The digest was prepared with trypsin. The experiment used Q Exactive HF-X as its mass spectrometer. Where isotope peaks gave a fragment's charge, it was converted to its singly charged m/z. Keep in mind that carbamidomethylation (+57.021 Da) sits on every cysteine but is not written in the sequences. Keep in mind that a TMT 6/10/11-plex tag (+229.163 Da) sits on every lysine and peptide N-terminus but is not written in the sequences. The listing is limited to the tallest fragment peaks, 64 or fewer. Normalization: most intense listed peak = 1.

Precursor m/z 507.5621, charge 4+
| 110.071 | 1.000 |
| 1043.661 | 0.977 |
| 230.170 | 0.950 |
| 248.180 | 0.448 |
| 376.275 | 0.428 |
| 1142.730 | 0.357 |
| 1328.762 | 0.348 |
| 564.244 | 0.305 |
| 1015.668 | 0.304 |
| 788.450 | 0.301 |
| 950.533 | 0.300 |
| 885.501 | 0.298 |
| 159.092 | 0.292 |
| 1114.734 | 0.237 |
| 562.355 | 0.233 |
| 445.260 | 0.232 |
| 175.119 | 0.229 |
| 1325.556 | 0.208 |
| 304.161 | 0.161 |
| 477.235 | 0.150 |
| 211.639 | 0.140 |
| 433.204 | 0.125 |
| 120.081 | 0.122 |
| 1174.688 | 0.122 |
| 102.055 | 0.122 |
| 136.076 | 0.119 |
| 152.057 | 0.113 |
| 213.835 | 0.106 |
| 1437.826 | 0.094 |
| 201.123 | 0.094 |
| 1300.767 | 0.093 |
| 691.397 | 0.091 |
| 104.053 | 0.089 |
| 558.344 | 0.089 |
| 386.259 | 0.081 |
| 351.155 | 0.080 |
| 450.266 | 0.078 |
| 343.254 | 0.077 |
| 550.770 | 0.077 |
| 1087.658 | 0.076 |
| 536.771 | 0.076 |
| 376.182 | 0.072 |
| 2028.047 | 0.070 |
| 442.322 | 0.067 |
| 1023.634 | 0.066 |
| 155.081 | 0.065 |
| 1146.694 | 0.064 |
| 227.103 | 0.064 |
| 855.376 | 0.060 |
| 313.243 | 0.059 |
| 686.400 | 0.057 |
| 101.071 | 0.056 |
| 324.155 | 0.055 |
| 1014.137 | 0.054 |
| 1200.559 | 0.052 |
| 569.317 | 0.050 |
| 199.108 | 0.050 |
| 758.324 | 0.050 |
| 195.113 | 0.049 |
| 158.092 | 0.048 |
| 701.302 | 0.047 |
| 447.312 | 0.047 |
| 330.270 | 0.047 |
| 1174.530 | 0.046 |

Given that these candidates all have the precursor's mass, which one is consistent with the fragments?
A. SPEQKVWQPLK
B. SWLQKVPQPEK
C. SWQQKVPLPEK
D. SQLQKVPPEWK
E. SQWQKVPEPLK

D; SQLQKVPPEWK.

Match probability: 0.99
Annotated peaks: 101.071: imm. Q | 102.055: imm. E | 159.092: imm. W | 230.170: cleaved tag | 324.155: int. PPE | 376.275: y1 | 445.260: b2 | 558.344: b3 | 562.355: y2 | 686.400: b4 | 691.397: y3 | 788.450: y4 | 885.501: y5 | 1015.668: a5 | 1043.661: b5 | 1114.734: a6 | 1142.730: b6